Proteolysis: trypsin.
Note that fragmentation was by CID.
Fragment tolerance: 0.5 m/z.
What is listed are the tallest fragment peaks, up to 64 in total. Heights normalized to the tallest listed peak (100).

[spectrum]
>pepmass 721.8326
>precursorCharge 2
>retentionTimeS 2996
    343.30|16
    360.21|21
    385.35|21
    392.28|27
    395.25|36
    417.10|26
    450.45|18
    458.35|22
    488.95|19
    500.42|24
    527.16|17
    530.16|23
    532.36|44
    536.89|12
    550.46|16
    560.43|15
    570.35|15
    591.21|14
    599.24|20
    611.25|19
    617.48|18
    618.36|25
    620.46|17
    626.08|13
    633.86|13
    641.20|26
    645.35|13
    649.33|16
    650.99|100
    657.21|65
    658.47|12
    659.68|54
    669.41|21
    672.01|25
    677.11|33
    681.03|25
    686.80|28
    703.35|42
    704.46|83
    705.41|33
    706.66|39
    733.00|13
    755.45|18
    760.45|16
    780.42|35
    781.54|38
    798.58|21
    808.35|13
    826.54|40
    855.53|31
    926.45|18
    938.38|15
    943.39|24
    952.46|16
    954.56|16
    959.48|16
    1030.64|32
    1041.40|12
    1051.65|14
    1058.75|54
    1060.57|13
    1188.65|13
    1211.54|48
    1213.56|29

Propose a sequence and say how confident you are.
* AALEDYYQEQGR (0.99)

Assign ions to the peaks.
360.21,y(3)
617.48,y(5)
780.42,y(6)
943.39,y(7)
1058.75,y(8)
650.99,y(10)++
385.35,b(4)
500.42,b(5)
826.54,b(7)
954.56,b(8)
1211.54,b(10)
343.30,y(3)-NH3
645.35,b(6)-H2O